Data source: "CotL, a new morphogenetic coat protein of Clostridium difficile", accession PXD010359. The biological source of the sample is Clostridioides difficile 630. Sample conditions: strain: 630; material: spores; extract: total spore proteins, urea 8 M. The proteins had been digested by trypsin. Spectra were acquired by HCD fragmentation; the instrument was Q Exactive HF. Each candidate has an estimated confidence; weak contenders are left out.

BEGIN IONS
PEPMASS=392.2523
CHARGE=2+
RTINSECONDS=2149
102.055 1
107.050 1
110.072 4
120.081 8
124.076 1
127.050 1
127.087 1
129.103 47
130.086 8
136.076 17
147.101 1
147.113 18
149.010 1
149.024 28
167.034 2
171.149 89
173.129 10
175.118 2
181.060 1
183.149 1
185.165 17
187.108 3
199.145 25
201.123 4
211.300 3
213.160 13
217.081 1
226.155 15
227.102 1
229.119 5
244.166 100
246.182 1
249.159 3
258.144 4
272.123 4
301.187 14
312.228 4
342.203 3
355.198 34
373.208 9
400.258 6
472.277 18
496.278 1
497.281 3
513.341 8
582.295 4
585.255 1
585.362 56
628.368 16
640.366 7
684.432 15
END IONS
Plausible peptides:
#1 VVIVEPK (confidence 0.99)
Modifications: none
Chemical formula: C37H66N8O10
Mass error: -0.2 ppm
Species: Clostridioides difficile
Precursor neutral mass: 782.490 Da
Interpreted peaks:
y2: 244.166
a2: 171.149
y5: 585.362
y1-H2O: 129.103
y3-H2O: 355.198
b2: 199.145
y4: 472.277
y1: 147.113
internal VI-CO: 185.165
y2-H2O: 226.155
y6: 684.432
internal VI: 213.160
y3: 373.208
y1-NH3: 130.086
internal VE: 229.119
b3: 312.228
internal VE-CO: 201.123
internal IVE: 342.203
imm E: 102.055
internal EP: 227.102